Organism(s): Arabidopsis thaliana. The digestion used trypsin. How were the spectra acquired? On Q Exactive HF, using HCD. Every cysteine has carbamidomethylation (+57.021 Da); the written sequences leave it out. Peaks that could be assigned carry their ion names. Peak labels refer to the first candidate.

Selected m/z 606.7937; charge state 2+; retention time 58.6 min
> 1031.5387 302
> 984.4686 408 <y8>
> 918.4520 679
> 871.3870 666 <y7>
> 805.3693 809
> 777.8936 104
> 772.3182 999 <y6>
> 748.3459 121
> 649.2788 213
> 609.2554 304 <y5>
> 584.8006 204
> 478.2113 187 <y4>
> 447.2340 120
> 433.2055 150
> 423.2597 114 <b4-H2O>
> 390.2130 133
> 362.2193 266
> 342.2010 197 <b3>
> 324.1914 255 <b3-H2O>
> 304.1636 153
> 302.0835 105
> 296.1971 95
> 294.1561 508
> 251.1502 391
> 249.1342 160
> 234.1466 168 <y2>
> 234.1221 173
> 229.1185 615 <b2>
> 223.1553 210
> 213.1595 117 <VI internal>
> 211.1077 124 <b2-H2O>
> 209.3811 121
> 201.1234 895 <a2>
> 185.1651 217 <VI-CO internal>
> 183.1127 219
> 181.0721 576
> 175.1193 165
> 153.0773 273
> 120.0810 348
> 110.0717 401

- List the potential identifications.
  EVIVYMDESK
Probability: 99%